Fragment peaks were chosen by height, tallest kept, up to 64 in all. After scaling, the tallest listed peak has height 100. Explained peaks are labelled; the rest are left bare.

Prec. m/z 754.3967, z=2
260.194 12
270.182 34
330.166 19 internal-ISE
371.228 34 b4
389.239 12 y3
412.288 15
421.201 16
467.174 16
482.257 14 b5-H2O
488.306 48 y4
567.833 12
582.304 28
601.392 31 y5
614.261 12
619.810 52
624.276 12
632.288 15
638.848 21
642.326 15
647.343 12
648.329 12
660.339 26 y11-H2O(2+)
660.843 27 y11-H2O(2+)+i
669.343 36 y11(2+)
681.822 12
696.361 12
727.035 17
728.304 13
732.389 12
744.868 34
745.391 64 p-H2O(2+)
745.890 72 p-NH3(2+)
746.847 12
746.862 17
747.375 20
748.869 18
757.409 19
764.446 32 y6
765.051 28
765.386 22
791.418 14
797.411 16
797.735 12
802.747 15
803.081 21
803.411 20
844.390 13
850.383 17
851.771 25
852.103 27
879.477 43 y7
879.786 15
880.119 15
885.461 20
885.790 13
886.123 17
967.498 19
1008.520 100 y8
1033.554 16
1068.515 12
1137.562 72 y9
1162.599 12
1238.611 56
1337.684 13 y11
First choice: GIISEEDYLVLEK (99%)
Modified residues: none | Molecular formula: C68H110N14O24 | Calculated monoisotopic mass: 1506.7817 Da | Mass error: -1.9 ppm | Share of listed intensity explained: 42% | Backbone bonds with an ion: 8 of 12

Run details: The analysed material came from Flavobacterium sp. F52. Conditions of this sample: material: whole cells; medium: minimal A medium with glucose. Proteins were subjected to digestion with trypsin. The mass spectrometer was Orbitrap Fusion.